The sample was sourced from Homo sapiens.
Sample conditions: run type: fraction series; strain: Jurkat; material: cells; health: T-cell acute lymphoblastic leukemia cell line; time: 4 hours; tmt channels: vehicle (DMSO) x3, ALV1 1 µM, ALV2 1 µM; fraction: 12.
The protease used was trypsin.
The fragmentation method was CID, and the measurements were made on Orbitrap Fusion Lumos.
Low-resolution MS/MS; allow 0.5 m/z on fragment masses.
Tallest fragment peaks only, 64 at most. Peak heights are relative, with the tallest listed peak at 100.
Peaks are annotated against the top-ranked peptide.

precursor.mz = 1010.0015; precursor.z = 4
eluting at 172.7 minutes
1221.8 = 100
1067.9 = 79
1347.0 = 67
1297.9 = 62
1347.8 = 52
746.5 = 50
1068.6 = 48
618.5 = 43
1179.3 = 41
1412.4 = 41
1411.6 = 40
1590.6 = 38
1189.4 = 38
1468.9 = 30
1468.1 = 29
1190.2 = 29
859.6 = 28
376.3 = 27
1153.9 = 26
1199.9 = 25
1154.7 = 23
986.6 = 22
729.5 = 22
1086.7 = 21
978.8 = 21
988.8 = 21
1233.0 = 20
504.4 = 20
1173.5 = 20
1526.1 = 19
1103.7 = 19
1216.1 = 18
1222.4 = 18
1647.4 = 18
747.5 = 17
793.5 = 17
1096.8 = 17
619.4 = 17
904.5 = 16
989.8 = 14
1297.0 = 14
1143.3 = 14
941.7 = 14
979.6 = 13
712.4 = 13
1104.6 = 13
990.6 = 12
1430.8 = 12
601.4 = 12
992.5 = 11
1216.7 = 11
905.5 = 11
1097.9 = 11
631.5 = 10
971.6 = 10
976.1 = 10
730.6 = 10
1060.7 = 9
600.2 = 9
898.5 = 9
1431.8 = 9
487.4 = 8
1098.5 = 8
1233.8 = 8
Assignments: 1067.9: b18++; 1347.0: b24++; 746.5: y4; 618.5: y3; 1411.6: y24++ or b25++; 1189.4: b21++; 1468.1: b26++ or y25++; 859.6: y5; 376.3: y1; 1153.9: b20++; 729.5: y4-NH3; 1233.0: b22++; 504.4: y2; 1103.7: y7; 747.5: y4 M+1; 619.4: y3 M+1; 904.5: b6; 1297.0: b23++; 1104.6: y7 M+1; 1430.8: b11; 601.4: y3-NH3 or b3-NH3; 1216.7: y8; 905.5: b6 M+1; 971.6: y6-NH3; 730.6: y4-NH3 M+1; 1431.8: b11 M+1; 487.4: y2-NH3
Best match: (tmt)-C(cam)DINGDTPNVDPLTHAALGDASEVEIDELQNQK(tmt)
Estimated confidence: 99%
Could also be: nothing close
Modified residues: a TMT 6/10/11-plex tag on the N-terminus, carbamidomethylation on C1 and a TMT 6/10/11-plex tag on K33
Elemental formula: C164[13C]8H276N44[15N]2O63S
Precursor error: +0.8 ppm
Backbone bonds with an ion: 15 of 32
Protein match: MAP kinase-activating death domain protein (MADD, Q8WXG6)
Location: 648-680
Taxon: Homo sapiens
Precursor neutral mass: 4035.977 Da
Order taken from the database: C1-D6, T7-D11, P12-L18, G19-D20, D27-E28